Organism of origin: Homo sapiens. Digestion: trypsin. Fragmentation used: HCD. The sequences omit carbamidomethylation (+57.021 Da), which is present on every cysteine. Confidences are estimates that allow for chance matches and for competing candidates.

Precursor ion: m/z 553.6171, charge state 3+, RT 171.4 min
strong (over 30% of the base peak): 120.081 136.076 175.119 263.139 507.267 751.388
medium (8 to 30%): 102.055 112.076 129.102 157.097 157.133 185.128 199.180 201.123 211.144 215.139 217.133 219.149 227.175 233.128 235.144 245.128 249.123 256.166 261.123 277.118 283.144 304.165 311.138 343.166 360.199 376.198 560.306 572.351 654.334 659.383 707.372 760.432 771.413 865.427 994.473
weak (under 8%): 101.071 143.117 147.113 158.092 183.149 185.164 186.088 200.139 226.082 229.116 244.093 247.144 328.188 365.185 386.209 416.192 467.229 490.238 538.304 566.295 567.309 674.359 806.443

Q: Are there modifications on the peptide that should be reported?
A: No, none.

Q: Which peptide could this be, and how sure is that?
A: {"VGVFYVENPFFGQR": "almost certain"}

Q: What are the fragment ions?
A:
ion	m/z
Q immonium	101.071
E immonium	102.055
F immonium	120.081
a2	129.102
Y immonium	136.076
b2	157.097
y1-NH3	158.092
y1	175.119
internal GQ	186.088
internal VE-CO	201.123
internal PF-CO	217.133
internal VF-CO	219.149
internal EN-H2O	226.082
internal VE	229.116
internal YV-CO	235.144
internal EN	244.093
internal PF	245.128
internal VF	247.144
b3	256.166
internal YV	263.139
internal FY-CO	283.144
internal GVF	304.165
internal FY	311.138
y3	360.199
y6^2+	376.198
internal GVFY	467.229
y4-NH3	490.238
y4	507.267
a5	538.304
b5	566.295
y5	654.334
y6	751.388
y7	865.427
y8	994.473

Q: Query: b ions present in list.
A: b2, b3 and b5.

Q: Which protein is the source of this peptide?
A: Protein-arginine deiminase type-2 (PADI2, Q9Y2J8), residues 212 to 225.